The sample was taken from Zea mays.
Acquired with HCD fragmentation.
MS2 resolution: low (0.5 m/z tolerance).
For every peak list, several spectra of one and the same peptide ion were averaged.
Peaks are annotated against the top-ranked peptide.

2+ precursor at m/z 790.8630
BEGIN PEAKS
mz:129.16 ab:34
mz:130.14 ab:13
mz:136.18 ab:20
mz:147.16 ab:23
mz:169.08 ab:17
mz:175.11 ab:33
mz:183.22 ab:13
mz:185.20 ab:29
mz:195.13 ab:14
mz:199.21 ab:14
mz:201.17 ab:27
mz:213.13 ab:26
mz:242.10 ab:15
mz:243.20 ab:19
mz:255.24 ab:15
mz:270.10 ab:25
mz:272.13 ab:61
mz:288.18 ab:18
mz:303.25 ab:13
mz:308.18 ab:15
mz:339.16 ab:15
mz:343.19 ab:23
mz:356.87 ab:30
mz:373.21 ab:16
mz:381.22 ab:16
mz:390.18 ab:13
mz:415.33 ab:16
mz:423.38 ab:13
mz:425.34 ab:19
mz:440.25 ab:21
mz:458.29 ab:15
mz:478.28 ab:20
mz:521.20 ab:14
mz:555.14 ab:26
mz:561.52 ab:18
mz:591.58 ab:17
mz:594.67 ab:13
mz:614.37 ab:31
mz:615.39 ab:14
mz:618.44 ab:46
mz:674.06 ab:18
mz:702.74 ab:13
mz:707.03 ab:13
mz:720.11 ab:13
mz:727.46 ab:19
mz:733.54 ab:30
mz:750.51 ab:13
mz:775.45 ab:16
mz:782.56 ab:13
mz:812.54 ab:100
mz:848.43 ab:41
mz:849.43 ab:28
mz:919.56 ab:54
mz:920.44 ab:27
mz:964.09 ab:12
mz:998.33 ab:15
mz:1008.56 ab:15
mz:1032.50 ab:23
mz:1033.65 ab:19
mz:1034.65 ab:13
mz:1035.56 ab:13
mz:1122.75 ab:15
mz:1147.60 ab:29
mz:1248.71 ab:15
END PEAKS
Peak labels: y1 +R = 175.11 | y2 +P = 272.13 | y3 +A = 343.19 | y5 +FA = 561.52 | y6 +G = 618.44 | y8 +DD = 848.43 | y9 +A = 919.56 | y10 +L = 1032.50 | y11 +D = 1147.60 | y12 +T = 1248.71 | y2-NH3 = 255.24 | a6 = 521.20 | y7 or b8 = 733.54 | y8 13C = 849.43 | y9 13C = 920.44 | y10 13C = 1033.65
Best hit: ASSSTDLADDGFAAPR
Probability correct: 99%
Modifications: none | Elemental formula: C65H101N19O27 | Calculated mass: 1579.7114 Da | Intensity explained: 34% | Bond coverage: 10 of 15